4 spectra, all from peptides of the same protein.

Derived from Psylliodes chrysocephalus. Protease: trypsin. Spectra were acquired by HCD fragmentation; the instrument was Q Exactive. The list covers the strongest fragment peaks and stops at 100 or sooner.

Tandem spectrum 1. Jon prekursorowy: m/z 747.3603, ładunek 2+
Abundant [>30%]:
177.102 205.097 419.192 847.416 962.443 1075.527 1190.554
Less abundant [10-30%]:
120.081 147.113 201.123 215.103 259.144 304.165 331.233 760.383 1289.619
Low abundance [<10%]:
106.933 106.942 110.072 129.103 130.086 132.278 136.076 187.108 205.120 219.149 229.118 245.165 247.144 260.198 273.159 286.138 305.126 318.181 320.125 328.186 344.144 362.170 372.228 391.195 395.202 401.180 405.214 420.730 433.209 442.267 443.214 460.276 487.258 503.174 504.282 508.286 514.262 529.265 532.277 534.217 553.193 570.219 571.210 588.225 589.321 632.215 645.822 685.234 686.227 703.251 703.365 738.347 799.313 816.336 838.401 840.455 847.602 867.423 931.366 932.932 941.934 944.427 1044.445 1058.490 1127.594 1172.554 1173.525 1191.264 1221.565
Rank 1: GFVDIDSGNEEALK
Probability correct: 99%
Matched peaks:
147.11: y1
260.20: y2
331.23: y3
460.28: y4
589.32: y5
703.37: y6
760.38: y7
847.42: y8
962.44: y9
1075.53: y10
1190.55: y11
1289.62: y12
205.10: b2
304.17: b3
419.19: b4
532.28: b5
129.10: y1-H2O
130.09: y1-NH3
442.27: y4-H2O
944.43: y9-H2O
529.27: y10-H2O^2
1172.55: y11-H2O
1173.53: y11-NH3
401.18: b4-H2O
514.26: b5-H2O
177.10: a2
391.20: a4
504.28: a5
738.35: prec-H2O^2
187.11: internal-VD-CO
201.12: internal-DI-CO
215.10: internal-VD
219.15: internal-FV-CO
229.12: internal-DI
247.14: internal-FV
328.19: internal-VDI
344.14: internal-DID
362.17: internal-FVD
443.21: internal-VDID
120.08: imm F

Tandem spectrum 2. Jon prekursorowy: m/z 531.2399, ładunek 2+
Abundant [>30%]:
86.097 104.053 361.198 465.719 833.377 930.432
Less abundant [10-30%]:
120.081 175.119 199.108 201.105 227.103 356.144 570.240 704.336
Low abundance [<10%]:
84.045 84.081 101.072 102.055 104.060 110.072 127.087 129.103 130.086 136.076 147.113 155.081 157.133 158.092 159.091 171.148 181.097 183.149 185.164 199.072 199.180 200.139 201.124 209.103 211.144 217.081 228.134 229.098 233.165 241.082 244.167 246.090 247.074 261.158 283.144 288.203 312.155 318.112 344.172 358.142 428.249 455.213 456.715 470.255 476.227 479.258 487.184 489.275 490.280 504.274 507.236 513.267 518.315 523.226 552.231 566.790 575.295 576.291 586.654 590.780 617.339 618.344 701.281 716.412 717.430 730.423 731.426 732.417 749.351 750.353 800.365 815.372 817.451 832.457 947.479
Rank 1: MPEEVDWR
Probability correct: 99%
Matched peaks:
175.12: y1
361.20: y2
476.23: y3
575.30: y4
704.34: y5
833.38: y6
930.43: y7
465.72: y7^2
229.10: b2
358.14: b3
487.18: b4
701.28: b6
158.09: y1-NH3
344.17: y2-NH3
815.37: y6-H2O
456.72: y7-H2O^2
201.11: a2
199.11: internal-PE-CO
227.10: internal-PE
356.14: internal-PEE
455.21: internal-PEEV
570.24: internal-PEEVD
84.05: imm E-H2O
102.06: imm E
104.05: imm M
159.09: imm W

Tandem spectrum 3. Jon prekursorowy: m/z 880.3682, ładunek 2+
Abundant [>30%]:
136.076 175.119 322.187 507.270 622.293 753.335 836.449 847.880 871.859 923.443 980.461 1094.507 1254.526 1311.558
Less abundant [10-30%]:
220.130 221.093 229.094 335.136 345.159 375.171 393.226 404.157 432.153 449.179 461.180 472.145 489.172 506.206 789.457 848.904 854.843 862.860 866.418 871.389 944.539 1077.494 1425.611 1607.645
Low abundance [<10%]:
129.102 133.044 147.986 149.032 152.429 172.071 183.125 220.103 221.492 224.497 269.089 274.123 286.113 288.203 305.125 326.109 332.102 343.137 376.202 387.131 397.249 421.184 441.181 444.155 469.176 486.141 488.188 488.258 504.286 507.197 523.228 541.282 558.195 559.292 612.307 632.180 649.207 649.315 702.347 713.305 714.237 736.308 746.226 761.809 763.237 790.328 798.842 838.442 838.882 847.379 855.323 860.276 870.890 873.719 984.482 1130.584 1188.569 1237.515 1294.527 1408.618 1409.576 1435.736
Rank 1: YGNNGC(cam)NGGLMDNAFR
Probability correct: 99%
Matched peaks:
175.12: y1
322.19: y2
393.23: y3
507.27: y4
622.29: y5
753.34: y6
866.42: y7
923.44: y8
980.46: y9
1094.51: y10
1254.53: y11
1311.56: y12
1425.61: y13
713.31: y13^2
798.84: y15^2
221.09: b2
335.14: b3
449.18: b4
506.21: b5
376.20: y3-NH3
736.31: y6-NH3
1077.49: y10-NH3
1237.52: y11-NH3
1294.53: y12-NH3
761.81: y14-NH3^2
790.33: y15-NH3^2
432.15: b4-NH3
488.19: b5-H2O
489.17: b5-NH3
649.21: b6-NH3
763.24: b7-NH3
421.18: a4
871.86: prec-NH3^2
172.07: internal-GN
229.09: internal-NN
286.11: internal-GNN
332.10: internal-NGC(cam)
343.14: internal-GNNG
133.04: imm C(cam)
136.08: imm Y

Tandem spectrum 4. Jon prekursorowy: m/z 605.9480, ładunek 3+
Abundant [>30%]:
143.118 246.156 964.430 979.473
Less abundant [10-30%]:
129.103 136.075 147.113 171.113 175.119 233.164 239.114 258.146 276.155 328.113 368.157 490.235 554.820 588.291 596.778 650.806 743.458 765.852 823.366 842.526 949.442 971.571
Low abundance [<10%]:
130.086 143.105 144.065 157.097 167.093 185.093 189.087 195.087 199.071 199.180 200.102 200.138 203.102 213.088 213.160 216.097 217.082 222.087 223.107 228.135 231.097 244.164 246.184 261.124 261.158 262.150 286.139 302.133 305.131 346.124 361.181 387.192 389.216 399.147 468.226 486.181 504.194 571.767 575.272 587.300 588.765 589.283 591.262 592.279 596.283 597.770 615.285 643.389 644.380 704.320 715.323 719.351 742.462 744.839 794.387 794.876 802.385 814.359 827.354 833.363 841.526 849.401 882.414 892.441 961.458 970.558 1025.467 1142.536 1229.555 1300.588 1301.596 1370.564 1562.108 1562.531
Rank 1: GIDTEASYPYKAEDEK
Probability correct: 99%
Matched peaks:
147.11: y1
276.16: y2
591.26: y5
719.35: y6
882.41: y7
979.47: y8
490.24: y8^2
1142.54: y9
571.77: y9^2
1229.56: y10
615.29: y10^2
1300.59: y11
650.81: y11^2
715.32: y12^2
765.85: y13^2
823.37: y14^2
171.11: b2
286.14: b3
387.19: b4
129.10: y1-H2O
130.09: y1-NH3
961.46: y8-H2O
814.36: y14-H2O^2
704.32: b13-H2O^2
143.12: a2
258.15: a3
189.09: internal-DT-CO
199.07: internal-DT-H2O
200.14: internal-KA
203.10: internal-TE-CO
213.09: internal-TE-H2O
217.08: internal-DT
231.10: internal-TE
261.12: internal-YP
302.13: internal-TEA
328.11: internal-DTE-H2O
346.12: internal-DTE
389.22: internal-PYK
136.08: imm Y
1301.60: y11 iso1

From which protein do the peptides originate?
Cathepsin L (PSYICH_LOCUS10168, A0A9P0D0D5).

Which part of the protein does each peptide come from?
MPEEVDWR (120-127), YGNNGCNGGLMDNAFR (179-194), GIDTEASYPYKAEDEK (201-216), GFVDIDSGNEEALK (230-243).

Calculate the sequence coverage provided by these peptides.
In residues: 54 of 337, or 16%.